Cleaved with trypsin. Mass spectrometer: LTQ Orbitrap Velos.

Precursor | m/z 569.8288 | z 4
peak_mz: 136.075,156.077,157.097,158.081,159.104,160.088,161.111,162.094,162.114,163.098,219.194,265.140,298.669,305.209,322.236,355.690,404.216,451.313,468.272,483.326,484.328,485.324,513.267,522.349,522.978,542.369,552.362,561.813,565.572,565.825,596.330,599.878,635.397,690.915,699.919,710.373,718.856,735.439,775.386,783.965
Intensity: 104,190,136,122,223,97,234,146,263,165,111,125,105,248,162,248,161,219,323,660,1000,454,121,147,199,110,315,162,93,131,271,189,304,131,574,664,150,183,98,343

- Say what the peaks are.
  451.313 -> y1 +K[iTRAQ8plex], 552.362 -> y2 +T, 542.369 -> y4(2+) +K[iTRAQ8plex]V, 599.878 -> y5(2+) +D, 635.397 -> y6(2+) +A, 699.919 -> y7(2+) +E, 735.439 -> y8(2+) +A, 783.965 -> y9(2+) +P, 522.978 -> y9(3+), 468.272 -> b1 +[iTRAQ8plex]-Y, 596.330 -> b2 +Q, 710.373 -> b3 +N, 690.915 -> y7-H2O(2+), 565.572 -> p-NH3(4+), 136.075 -> Y immonium, 305.209 -> intact tag, 565.825 -> p-NH3(4+) isotope

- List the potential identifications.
  [iTRAQ8plex]-YQNPAEADK[iTRAQ8plex]VTK[iTRAQ8plex]
Match confidence: 0.99
Other possibilities: none close

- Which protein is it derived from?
  Uncharacterized protein (PTTT1_LOCUS18811, A0A8J9X390), residues 96 to 107.

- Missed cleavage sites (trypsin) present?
  1: after K9.